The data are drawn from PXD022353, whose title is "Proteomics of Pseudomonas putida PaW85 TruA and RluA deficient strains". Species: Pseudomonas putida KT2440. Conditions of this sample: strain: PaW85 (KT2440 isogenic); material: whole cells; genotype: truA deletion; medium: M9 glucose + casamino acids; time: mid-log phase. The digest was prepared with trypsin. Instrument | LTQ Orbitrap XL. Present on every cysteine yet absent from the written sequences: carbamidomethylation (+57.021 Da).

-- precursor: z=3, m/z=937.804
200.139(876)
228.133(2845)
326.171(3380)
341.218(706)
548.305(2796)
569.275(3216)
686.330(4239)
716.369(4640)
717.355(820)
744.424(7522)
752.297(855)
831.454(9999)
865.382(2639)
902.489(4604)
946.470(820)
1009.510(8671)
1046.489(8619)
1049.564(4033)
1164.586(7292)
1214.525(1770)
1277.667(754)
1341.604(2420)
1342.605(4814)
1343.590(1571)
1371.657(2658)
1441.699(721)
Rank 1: RDTVMIDNTPIDYLDFASPVSGLGSK [90%]
Matched intensity: 68%
Backbone bonds with an ion: 10 of 25
Protein match: 3-octaprenyl-4-hydroxybenzoate carboxy-lyase (ubiD, Q88CG8)
Observed mass: 2810.390 Da
Peak identities:
200.139(876) [none]
228.133(2845) [int GLG]
326.171(3380) [int PID]
341.218(706) [none]
548.305(2796) [y6]
569.275(3216) [none]
686.330(4239) [b12++]
716.369(4640) [b6]
717.355(820) [none]
744.424(7522) [y8]
752.297(855) [none]
831.454(9999) [y9]
865.382(2639) [none]
902.489(4604) [y10]
946.470(820) [none]
1009.510(8671) [none]
1046.489(8619) [b9]
1049.564(4033) [y11]
1164.586(7292) [y12]
1214.525(1770) [none]
1277.667(754) [y13]
1341.604(2420) [none]
1342.605(4814) [none]
1343.590(1571) [none]
1371.657(2658) [b12]
1441.699(721) [none]